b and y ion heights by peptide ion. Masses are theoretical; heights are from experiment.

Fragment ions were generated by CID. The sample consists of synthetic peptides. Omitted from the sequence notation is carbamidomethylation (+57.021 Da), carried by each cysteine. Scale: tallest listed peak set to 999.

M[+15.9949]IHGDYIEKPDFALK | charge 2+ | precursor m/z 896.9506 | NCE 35
398.1856,77 [b3]
478.3024,256 [y4]
570.2341,154 [b5]
658.3030,26 [b11(2+)]
669.8506,77 [y11(2+)]
690.3821,435 [y6]
698.3614,51 [y12(2+)]
733.2974,154 [b6]
766.8908,999 [y13(2+)]
818.4771,359 [y7]
823.8978,307 [b14(2+)]
846.3815,256 [b7]
947.5197,230 [y8]
975.4241,410 [b8]
1060.6038,179 [y9]
1103.5190,256 [b9]
1223.6670,282 [y10]
1315.5988,230 [b11]
1338.6940,102 [y11]
1395.7155,333 [y12]
1462.6671,26 [b12]
1532.7744,51 [y13]
1533.7042,77 [b13]

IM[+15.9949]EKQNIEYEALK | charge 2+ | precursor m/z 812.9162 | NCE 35
261.1267,83 [b2]
331.2340,166 [y3]
390.1693,166 [b3]
460.2766,166 [y4]
518.2643,83 [b4]
583.2816,166 [b9(2+)]
618.3351,333 [y10(2+)]
623.3399,500 [y5]
646.3229,250 [b5]
647.8029,250 [b10(2+)]
682.8564,833 [y11(2+)]
739.8634,166 [b12(2+)]
752.3825,666 [y6]
756.3741,666 [y12(2+)]
760.3658,166 [b6]
865.4666,250 [y7]
873.4499,333 [b7]
979.5095,666 [y8]
1002.4924,250 [b8]
1107.5681,999 [y9]
1165.5558,166 [b9]
1235.6631,333 [y10]
1294.5984,166 [b10]
1364.7056,500 [y11]
1365.6355,416 [b11]
1478.7196,166 [b12]

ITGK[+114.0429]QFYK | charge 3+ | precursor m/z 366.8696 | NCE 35
147.1128,40 [y1]
215.1390,170 [b2]
229.1259,30 [y3(2+)]
257.6528,80 [b4(2+)]
293.1552,40 [y4(2+)]
310.1761,70 [y2]
321.6821,120 [b5(2+)]
395.2163,20 [b6(2+)]
414.2242,70 [y5(2+)]
442.7349,699 [y6(2+)]
457.2445,160 [y3]
476.7480,20 [b7(2+)]
493.2587,999 [y7(2+)]
514.2984,10 [b4]
585.3031,80 [y4]

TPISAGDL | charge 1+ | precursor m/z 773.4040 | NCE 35
247.1288,10 [y2]
304.1503,40 [y3]
312.1918,180 [b3]
375.1874,20 [y4]
399.2238,150 [b4]
462.2195,310 [y5]
470.2609,180 [b5]
527.2824,120 [b6]
575.3035,110 [y6]
642.3093,999 [b7]
672.3563,80 [y7]

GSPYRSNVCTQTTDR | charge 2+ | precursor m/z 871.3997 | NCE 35
391.1936,20 [y3]
405.1768,20 [b4]
492.2412,70 [y4]
547.7484,10 [y9(2+)]
561.2780,130 [b5]
591.2644,10 [y10(2+)]
620.2998,90 [y5]
625.7828,20 [b11(2+)]
648.3100,30 [b6]
669.3149,40 [y11(2+)]
721.3475,120 [y6]
750.8466,30 [y12(2+)]
762.3529,110 [b7]
784.3439,20 [b14(2+)]
799.3730,210 [y13(2+)]
842.8890,60 [y14(2+)]
861.4213,220 [b8]
881.3782,240 [y7]
980.4466,170 [y8]
1021.4520,90 [b9]
1094.4895,200 [y9]
1122.4996,90 [b10]
1181.5215,450 [y10]
1250.5582,180 [b11]
1351.6060,70 [b12]
1452.6536,20 [b13]
1567.6805,999 [b14]

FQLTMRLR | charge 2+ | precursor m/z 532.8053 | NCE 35
175.1190,347 [y1]
276.1343,999 [b2]
288.2030,204 [y2]
338.6998,122 [y5(2+)]
389.2183,184 [b3]
395.2418,306 [y6(2+)]
444.3041,122 [y3]
459.2711,387 [y7(2+)]
490.2660,143 [b4]
575.3446,143 [y4]
621.3065,41 [b5]
676.3923,387 [y5]
777.4076,306 [b6]
789.4764,510 [y6]
890.4917,571 [b7]
917.5349,143 [y7]

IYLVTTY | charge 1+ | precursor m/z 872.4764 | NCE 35
277.1547,264 [b2]
283.1288,42 [y2]
384.1765,69 [y3]
390.2387,583 [b3]
483.2449,153 [y4]
489.3072,638 [b4]
590.3548,389 [b5]
596.3290,166 [y5]
691.4025,999 [b6]
759.3923,28 [y6]

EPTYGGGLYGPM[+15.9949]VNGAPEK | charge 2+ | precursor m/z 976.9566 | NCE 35
373.2082,230 [y3]
444.2453,20 [y4]
501.2667,70 [y5]
548.2351,20 [b5]
615.3097,140 [y6]
646.3212,20 [y12(2+)]
662.2780,10 [b7]
714.3781,40 [y7]
731.8534,60 [y15(2+)]
775.3621,100 [b8]
813.3851,100 [y16(2+)]
861.4135,20 [y8]
863.9089,60 [y17(2+)]
912.4352,30 [y18(2+)]
938.4254,150 [b9]
958.4662,350 [y9]
995.4469,30 [b10]
1015.4877,999 [y10]
1178.5510,689 [y11]
1291.6351,70 [y12]
1338.6035,20 [b13]
1348.6566,80 [y13]
1405.6780,100 [y14]
1452.6464,10 [b14]
1462.6995,180 [y15]
1580.7050,100 [b16]
1625.7628,20 [y16]

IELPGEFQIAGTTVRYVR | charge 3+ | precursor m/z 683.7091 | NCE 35
243.1339,100 [b2]
356.2180,60 [b3]
705.8962,20 [y12(2+)]
798.9283,20 [y14(2+)]
847.4547,999 [y15(2+)]
903.9967,340 [y16(2+)]
968.5180,40 [y17(2+)]

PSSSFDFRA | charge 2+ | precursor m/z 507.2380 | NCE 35
185.0921,80 [b2]
246.1561,20 [y2]
272.1241,30 [b3]
328.1635,10 [y5(2+)]
359.1561,40 [b4]
393.2245,999 [y3]
415.1956,20 [y7(2+)]
458.7116,20 [y8(2+)]
462.7141,170 [b8(2+)]
621.2515,569 [b6]
655.3198,170 [y5]
742.3519,160 [y6]
829.3839,519 [y7]
916.4159,260 [y8]

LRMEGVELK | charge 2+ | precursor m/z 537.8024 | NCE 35
260.1969,330 [y2]
270.1924,20 [b2]
389.2395,20 [y3]
408.2076,20 [b7(2+)]
464.7497,10 [b8(2+)]
481.2604,10 [y8(2+)]
530.2755,110 [b4]
545.3293,50 [y5]
587.2970,20 [b5]
686.3654,120 [b6]
805.4124,80 [y7]
815.4080,999 [b7]
928.4921,340 [b8]

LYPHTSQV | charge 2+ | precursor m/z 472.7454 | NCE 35
246.1448,20 [y2]
277.1547,320 [b2]
333.1768,10 [y3]
334.6718,20 [y6(2+)]
414.2060,160 [b7(2+)]
416.2034,30 [y7(2+)]
434.2245,20 [y4]
511.2664,20 [b4]
668.3362,999 [y6]
699.3461,30 [b6]
827.4046,70 [b7]
831.3995,10 [y7]

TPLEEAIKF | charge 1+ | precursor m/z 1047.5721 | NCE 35
312.1918,30 [b3]
407.2653,20 [y3]
441.2344,70 [b4]
478.3024,40 [y4]
570.2770,150 [b5]
607.3450,140 [y5]
641.3141,739 [b6]
736.3876,669 [y6]
754.3981,999 [b7]
849.4716,50 [y7]
882.4931,420 [b8]

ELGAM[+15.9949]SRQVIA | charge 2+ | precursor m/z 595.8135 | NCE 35
203.1390,90 [y2]
243.1339,20 [b2]
302.2074,20 [y3]
371.1925,10 [b4]
430.2660,80 [y4]
445.2134,50 [b8(2+)]
446.2395,10 [y8(2+)]
474.7502,40 [y9(2+)]
494.7477,539 [b9(2+)]
518.2279,30 [b5]
531.2922,50 [y10(2+)]
551.2897,999 [b10(2+)]
586.3671,220 [y5]
673.3992,60 [y6]
761.3610,40 [b7]
820.4346,40 [y7]
889.4196,40 [b8]
891.4717,10 [y8]
948.4931,70 [y9]
988.4880,350 [b9]